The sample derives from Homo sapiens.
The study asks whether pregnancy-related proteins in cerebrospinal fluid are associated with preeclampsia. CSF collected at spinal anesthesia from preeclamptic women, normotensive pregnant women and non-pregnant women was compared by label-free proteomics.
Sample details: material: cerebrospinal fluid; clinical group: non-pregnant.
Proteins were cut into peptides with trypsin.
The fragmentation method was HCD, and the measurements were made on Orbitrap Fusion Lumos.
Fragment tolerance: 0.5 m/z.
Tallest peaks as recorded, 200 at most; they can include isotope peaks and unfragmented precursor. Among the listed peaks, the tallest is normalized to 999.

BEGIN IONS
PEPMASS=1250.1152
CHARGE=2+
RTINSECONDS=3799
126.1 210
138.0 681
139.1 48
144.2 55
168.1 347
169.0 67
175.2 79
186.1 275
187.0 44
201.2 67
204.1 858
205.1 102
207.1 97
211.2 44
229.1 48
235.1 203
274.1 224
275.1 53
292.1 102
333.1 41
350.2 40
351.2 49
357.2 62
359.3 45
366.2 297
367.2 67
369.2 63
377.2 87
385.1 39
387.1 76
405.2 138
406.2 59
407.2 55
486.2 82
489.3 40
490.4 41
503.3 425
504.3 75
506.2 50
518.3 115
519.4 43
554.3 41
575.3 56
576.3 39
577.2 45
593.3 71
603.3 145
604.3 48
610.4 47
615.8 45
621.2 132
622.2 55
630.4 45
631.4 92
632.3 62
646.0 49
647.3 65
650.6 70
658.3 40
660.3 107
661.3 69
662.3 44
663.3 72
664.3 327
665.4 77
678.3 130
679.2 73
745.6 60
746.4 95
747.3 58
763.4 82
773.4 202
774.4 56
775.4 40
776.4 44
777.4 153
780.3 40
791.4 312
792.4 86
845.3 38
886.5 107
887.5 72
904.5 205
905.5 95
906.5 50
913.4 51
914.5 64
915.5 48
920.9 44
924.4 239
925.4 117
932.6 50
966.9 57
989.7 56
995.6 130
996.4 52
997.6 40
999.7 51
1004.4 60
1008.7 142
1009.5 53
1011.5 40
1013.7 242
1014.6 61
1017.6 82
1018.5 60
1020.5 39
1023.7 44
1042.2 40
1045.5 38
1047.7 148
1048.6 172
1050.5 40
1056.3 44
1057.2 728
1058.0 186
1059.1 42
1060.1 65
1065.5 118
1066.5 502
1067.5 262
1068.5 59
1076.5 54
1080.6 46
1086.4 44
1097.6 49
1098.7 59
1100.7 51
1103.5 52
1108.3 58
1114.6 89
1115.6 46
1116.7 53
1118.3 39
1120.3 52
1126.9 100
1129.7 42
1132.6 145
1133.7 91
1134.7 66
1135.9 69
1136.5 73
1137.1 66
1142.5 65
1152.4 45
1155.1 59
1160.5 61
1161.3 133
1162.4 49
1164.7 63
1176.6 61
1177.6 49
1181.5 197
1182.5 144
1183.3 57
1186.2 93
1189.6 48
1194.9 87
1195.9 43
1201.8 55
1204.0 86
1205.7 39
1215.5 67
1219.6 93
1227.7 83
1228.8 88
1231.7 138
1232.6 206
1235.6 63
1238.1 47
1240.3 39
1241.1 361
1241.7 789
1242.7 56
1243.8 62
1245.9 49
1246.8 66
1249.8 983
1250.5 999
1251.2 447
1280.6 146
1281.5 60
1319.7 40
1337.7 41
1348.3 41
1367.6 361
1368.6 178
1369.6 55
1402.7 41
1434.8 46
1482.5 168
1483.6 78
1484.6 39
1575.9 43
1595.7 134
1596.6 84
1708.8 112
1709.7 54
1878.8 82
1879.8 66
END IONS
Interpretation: unidentified